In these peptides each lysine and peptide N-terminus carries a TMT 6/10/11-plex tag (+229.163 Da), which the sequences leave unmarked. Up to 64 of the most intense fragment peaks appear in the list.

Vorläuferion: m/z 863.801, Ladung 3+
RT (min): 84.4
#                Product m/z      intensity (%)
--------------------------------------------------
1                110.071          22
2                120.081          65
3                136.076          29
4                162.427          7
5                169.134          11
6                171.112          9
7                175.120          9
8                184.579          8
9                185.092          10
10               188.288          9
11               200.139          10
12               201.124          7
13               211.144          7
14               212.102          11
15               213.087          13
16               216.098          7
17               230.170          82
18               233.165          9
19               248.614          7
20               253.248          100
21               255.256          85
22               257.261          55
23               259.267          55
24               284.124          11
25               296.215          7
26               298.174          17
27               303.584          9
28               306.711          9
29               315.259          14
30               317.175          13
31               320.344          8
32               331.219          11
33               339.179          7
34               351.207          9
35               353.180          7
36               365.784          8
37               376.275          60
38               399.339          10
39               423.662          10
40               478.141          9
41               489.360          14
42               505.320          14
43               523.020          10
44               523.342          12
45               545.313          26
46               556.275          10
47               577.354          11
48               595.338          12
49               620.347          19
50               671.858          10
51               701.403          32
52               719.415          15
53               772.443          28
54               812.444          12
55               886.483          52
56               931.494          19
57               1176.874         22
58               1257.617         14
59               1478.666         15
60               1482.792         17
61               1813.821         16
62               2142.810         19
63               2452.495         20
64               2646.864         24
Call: SLDVGANLFIGNLDPDVDEK (prob. 90%)
Modified residues: only the fixed ones; Intensity explained: 33%; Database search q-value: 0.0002; Source protein: Splicing factor 3B subunit 4 (KIW84_053531, A0A9D4WQP2); Position in protein: 143-162; Species: Pisum sativum
Peak identities: imm F at 120.08, intact tag at 230.17, y4-H2O 2+ at 351.21, y1 at 376.28, y2 at 505.32, b3 at 545.31, y3 at 620.35, b5 at 701.40, y4 at 719.42, b6 at 772.44, b7 at 886.48, y6 at 931.49

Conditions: The sample under study is from Lathyrus oleraceus subsp. oleraceus. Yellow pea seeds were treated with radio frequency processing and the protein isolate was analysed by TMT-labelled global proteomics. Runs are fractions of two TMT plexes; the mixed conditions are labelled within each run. Conditions of this sample: material: seed protein isolate. Peptides were generated by digestion with trypsin. Note that the instrument was Q Exactive.